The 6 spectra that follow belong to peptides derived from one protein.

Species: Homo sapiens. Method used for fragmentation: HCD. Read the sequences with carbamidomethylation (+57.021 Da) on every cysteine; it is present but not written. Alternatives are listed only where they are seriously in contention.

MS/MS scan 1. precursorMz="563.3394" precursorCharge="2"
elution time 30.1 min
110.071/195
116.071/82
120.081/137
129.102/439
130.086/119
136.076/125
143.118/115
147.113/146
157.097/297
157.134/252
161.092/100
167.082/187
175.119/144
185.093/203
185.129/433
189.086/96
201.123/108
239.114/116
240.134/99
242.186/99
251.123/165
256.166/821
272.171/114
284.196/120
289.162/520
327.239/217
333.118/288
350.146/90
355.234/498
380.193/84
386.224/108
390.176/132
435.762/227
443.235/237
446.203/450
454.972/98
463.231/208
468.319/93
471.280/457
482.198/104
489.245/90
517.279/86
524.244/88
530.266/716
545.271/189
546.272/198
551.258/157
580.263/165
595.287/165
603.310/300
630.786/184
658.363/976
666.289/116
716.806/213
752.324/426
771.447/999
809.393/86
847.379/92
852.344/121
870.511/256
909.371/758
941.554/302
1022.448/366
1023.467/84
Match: ALAVLKSGNPR
P(correct): 99%
Matched peaks: a2 at 157.134, y1 at 175.119, b2 at 185.129, internal LK at 242.186, b3 at 256.166, y2 at 272.171, internal LAV at 284.196, a4 at 327.239, b4 at 355.234, y7 2+ at 386.224, y8 2+ at 435.762, y4 at 443.235, b5 at 468.319, y9 2+ at 471.280, y5 at 530.266, y6 at 658.363, y7 at 771.447, y8 at 870.511, y9 at 941.554

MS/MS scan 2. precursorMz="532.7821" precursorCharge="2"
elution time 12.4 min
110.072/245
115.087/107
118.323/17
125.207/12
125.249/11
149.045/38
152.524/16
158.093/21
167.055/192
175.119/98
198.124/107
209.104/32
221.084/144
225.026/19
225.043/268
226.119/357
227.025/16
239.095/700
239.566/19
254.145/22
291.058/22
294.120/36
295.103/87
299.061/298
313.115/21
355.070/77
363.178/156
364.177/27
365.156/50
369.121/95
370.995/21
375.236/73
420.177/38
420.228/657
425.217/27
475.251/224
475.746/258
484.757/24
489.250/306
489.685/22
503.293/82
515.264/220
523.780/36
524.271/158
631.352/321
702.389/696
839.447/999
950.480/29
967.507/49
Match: PQHAQQSIR
P(correct): 99%
Matched peaks: imm(H) at 110.072, y1-NH3 at 158.093, y1 at 175.119, a2 at 198.124, internal HA at 209.104, b2 at 226.119, b3 at 363.178, y3 at 375.236, y7 2+ at 420.228, y8-H2O 2+ at 475.251, y8-NH3 2+ at 475.746, y4 at 503.293, parent-H2O 2+ at 523.780, parent-NH3 2+ at 524.271, y5 at 631.352, y6 at 702.389, y7 at 839.447, y8-NH3 at 950.480, y8 at 967.507

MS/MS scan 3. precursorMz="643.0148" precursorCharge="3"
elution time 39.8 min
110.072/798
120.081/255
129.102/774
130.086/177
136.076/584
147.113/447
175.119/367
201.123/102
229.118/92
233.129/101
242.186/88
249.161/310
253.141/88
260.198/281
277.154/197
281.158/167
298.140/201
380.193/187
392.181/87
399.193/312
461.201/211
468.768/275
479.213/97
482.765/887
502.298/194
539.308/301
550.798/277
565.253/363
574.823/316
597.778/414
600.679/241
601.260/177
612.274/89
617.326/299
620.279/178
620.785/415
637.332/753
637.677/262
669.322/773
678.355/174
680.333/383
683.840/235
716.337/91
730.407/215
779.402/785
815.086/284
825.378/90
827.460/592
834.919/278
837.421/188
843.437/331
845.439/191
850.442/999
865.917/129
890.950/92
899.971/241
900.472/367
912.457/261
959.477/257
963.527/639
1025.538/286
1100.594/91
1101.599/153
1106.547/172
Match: KLQNETLHLAVNYIDR
P(correct): 99%
Matched peaks: imm(H) at 110.072, imm(Y) at 136.076, y1 at 175.119, internal ID-CO at 201.123, internal ID at 229.118, b2 at 242.186, internal YI-CO at 249.161, internal YI at 277.154, internal YID at 392.181, b8 2+ at 482.765, b9 2+ at 539.308, y9 2+ at 550.798, b10 2+ at 574.823, parent-NH3 3+ at 637.332, y5 at 680.333, y6 at 779.402, b7 at 827.460, y14-NH3 2+ at 834.919, y14 2+ at 843.437, y7 at 850.442, y15 2+ at 899.971, y15 2+ isotope at 900.472, y8 at 963.527, y9 at 1100.594

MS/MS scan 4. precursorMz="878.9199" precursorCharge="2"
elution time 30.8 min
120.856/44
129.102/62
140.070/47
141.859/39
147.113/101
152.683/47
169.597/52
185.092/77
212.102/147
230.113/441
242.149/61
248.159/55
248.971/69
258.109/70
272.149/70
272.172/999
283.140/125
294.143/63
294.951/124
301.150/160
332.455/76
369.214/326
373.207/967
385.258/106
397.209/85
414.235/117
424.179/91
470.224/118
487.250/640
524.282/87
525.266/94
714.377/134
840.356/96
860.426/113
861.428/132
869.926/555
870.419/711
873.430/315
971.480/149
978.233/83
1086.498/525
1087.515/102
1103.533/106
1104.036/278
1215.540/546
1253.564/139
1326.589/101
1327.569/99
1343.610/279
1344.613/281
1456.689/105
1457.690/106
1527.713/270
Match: QTALQEDQENINPEK
P(correct): 99%
Matched peaks: y1-H2O at 129.102, y1 at 147.113, b2-H2O at 212.102, b2 at 230.113, internal LQ at 242.149, internal QE at 258.109, b3-H2O at 283.140, b3 at 301.150, y3 at 373.207, b4-NH3 at 397.209, b4 at 414.235, y4-NH3 at 470.224, y4 at 487.250, b5-H2O at 524.282, b5-NH3 at 525.266, y6 at 714.377, y8 at 971.480, y9 at 1086.498, y10 at 1215.540, b11-NH3 at 1253.564, y11-NH3 at 1326.589, y11 at 1343.610, y11 isotope at 1344.613, y12 at 1456.689, y12 isotope at 1457.690, y13 at 1527.713

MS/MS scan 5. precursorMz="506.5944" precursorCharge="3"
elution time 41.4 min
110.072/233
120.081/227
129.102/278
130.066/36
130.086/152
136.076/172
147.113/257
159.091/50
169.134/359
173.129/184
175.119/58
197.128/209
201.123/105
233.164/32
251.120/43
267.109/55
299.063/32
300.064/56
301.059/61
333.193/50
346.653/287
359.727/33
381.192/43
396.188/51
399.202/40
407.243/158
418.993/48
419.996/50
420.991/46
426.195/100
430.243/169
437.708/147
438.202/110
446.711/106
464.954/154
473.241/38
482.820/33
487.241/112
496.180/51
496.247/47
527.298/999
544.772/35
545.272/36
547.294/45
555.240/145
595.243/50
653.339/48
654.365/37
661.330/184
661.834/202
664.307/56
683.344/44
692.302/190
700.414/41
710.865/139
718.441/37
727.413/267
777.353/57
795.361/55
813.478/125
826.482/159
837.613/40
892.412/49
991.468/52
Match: PVNDEHVTVPPWK
P(correct): 99%
Matched peaks: imm(H) at 110.072, y1-H2O at 129.102, y1-NH3 at 130.086, y1 at 147.113, imm(W) at 159.091, a2 at 169.134, internal VT-CO at 173.129, b2 at 197.128, internal VT at 201.123, internal EH at 267.109, y2 at 333.193, b6 2+ at 346.653, internal PPW at 381.192, b7 2+ at 396.188, b4 at 426.195, y3 at 430.243, b8-H2O 2+ at 437.708, b8-NH3 2+ at 438.202, b8 2+ at 446.711, b9-H2O 2+ at 487.241, internal NDEH at 496.180, b9 2+ at 496.247, y4 at 527.298, b10 2+ at 544.772, b10 2+ isotope at 545.272, b5 at 555.240, y11 2+ at 661.330, y11 2+ isotope at 661.834, a6 at 664.307, b6 at 692.302, y12 2+ at 710.865, y6 at 727.413, y7 at 826.482, b8 at 892.412

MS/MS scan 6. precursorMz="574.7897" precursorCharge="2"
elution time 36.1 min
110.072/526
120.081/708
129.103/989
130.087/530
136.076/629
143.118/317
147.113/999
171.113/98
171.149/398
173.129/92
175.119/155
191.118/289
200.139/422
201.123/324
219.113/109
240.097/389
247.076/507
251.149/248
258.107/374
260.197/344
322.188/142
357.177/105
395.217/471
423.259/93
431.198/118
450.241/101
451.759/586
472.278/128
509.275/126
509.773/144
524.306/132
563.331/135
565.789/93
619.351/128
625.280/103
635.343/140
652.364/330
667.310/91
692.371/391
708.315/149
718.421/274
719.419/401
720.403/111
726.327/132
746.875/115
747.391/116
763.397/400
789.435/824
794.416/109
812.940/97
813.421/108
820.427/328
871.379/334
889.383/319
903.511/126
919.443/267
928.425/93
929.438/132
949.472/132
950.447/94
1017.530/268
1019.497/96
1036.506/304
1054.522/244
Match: MDLHQTYLK
P(correct): 99%
Matched peaks: imm(H) at 110.072, y1-H2O at 129.103, y1-NH3 at 130.087, imm(Y) at 136.076, y1 at 147.113, b2 at 247.076, internal LH at 251.149, y2 at 260.197, y6 2+ at 395.217, y3 at 423.259, y7 2+ at 451.759, y8 2+ at 509.275, y8 2+ isotope at 509.773, y4 at 524.306, parent-H2O 2+ at 565.789, b5 at 625.280, y5-NH3 at 635.343, y5 at 652.364, b6-H2O at 708.315, b6 at 726.327, y6 at 789.435, b7-H2O at 871.379, b7 at 889.383, y8 at 1017.530

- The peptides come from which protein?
  Cyclin-A2 (CCNA2, P20248).

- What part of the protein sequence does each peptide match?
  QTALQEDQENINPEK (23-37), ALAVLKSGNPR (49-59), PVNDEHVTVPPWK (79-91), KLQNETLHLAVNYIDR (226-241), MDLHQTYLK (392-400), PQHAQQSIR (402-410).

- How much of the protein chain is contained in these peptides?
  73 of 432 residues (17%).